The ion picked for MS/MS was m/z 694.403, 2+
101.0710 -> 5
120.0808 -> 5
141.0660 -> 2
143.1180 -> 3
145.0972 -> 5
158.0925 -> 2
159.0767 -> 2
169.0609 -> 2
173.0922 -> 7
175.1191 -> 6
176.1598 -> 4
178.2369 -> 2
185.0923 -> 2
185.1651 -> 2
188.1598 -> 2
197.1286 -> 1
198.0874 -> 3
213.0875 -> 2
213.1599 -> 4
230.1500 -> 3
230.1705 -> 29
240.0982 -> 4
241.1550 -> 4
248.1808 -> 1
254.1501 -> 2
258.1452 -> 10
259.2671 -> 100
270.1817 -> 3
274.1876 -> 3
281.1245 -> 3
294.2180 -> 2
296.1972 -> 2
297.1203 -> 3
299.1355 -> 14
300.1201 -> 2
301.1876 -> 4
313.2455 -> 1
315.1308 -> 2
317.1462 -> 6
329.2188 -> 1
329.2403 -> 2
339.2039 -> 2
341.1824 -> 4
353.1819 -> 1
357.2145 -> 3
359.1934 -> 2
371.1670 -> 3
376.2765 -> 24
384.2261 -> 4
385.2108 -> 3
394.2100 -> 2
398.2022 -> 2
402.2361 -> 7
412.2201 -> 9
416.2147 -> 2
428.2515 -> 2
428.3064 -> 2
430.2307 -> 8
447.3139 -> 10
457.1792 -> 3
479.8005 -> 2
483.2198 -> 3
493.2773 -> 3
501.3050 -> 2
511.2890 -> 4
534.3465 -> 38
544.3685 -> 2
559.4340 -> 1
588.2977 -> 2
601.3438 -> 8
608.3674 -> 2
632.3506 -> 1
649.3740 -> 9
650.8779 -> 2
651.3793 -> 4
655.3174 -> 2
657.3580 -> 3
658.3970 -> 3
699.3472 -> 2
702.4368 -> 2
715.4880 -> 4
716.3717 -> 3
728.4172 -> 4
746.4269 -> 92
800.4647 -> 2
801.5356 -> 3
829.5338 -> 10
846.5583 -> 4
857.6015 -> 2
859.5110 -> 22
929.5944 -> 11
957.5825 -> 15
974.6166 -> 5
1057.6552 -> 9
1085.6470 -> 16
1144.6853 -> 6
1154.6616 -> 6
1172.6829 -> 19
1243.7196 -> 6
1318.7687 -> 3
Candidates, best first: {"TASGIVLPDSAK(+229.16)": "secure"}
Calculated mass: 1386.7921 Da; Intensity explained: 45%; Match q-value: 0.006; Protein: Co-chaperonin GroES (groES, P28599); Position in protein: 20-31; Taxon: Bacillus subtilis; Observed mass: 1386.791 Da
Fragment assignments: a2 = 145.0972 | b2 = 173.0922 | tag ion = 230.1705 | internal SGI = 258.1452 | internal GIV = 270.1817 | b4-H2O = 299.1355 | internal PDS = 300.1201 | b4 = 317.1462 | internal SGIV = 357.2145 | y1 = 376.2765 | a5 = 402.2361 | b5-H2O = 412.2201 | b5 = 430.2307 | y2 = 447.3139 | b6-H2O = 511.2890 | y3 = 534.3465 | y10^2 = 608.3674 | y4-NH3 = 632.3506 | y4 = 649.3740 | y5-H2O = 728.4172 | y5 = 746.4269 | y6 = 859.5110

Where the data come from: The material is from Bacillus subtilis PY79. Digestion protease: trypsin. Source instrument: Orbitrap Fusion.